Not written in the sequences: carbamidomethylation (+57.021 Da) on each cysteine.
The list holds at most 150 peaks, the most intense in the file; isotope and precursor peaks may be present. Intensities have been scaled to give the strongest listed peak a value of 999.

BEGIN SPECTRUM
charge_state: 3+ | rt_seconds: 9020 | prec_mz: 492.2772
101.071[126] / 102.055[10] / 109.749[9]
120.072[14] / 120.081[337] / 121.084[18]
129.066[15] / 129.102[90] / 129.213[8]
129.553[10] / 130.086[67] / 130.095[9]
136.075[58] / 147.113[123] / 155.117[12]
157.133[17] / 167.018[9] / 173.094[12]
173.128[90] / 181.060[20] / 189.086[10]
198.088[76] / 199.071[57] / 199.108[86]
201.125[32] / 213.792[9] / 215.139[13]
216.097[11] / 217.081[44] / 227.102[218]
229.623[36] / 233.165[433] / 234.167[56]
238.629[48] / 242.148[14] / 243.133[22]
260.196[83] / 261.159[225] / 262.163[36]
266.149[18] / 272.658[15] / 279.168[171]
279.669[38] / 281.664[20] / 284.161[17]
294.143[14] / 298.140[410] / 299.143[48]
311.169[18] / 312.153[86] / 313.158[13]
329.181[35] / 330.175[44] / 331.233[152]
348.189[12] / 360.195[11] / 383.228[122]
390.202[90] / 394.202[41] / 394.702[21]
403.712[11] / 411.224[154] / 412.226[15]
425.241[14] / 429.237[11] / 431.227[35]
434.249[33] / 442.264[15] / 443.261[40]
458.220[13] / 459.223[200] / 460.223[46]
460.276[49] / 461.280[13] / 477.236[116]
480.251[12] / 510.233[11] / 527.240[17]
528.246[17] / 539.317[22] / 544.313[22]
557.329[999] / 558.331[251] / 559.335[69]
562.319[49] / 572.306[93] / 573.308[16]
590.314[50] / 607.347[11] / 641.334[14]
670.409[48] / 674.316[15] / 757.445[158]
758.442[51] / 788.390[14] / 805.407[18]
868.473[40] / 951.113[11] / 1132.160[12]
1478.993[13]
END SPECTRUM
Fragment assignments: {"147.113": "y1 +K", "260.196": "y2 +L", "331.233": "y3 +A", "460.276": "y4 +E", "557.329": "y5 +P", "279.168": "y5++", "670.409": "y6 +I", "757.445": "y7 +S", "261.159": "b2 +FI", "390.202": "b3 +E", "477.236": "b4 +S", "590.314": "b5 +I", "805.407": "b7 +QS", "129.102": "y1-H2O", "130.086": "y1-NH3", "442.264": "y4-H2O", "539.317": "y5-H2O", "868.473": "y8-NH3", "434.249": "y8-H2O++", "459.223": "b4-H2O", "572.306": "b5-H2O", "233.165": "a2", "562.319": "a5", "173.128": "int. SI-CO", "189.086": "int. ES-CO", "198.088": "int. QS-H2O", "199.071": "int. ES-H2O", "199.108": "int. PE-CO", "201.125": "int. SI", "215.139": "int. IE-CO", "216.097": "int. QS", "217.081": "int. ES", "227.102": "int. PE", "242.148": "int. IQ", "243.133": "int. IE", "298.140": "int. PEA", "311.169": "int. SIQ-H2O", "329.181": "int. SIQ", "411.224": "int. IPEA", "458.220": "int. ESIQ", "101.071": "immonium Q", "102.055": "immonium E", "120.081": "immonium F", "121.084": "immonium F M+1", "234.167": "a2 M+1", "262.163": "b2 M+1", "279.669": "y5++ M+1", "299.143": "int. PEA M+1", "412.226": "int. IPEA M+1", "460.223": "b4-H2O M+1", "461.280": "y4 M+1", "558.331": "y5 M+1", "559.335": "y5 M+2", "573.308": "b5-H2O M+1", "758.442": "y7 M+1"}
Proposed peptides:
* FIESIQSIPEALK, 99%
Mods: none
Elemental formula: C68H111N15O21
Matched intensity: 85%
Bonds covered: 11 of 12
Protein: Required for meiotic nuclear division protein 1 homolog (RMND1, Q9NWS8)
Measured neutral mass: 1473.810 Da

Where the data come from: Species of origin: Homo sapiens. Recorded for this sample: method: Q Exactive, LC-MS/MS. Proteins were subjected to digestion with trypsin. Fragmentation was done with HCD.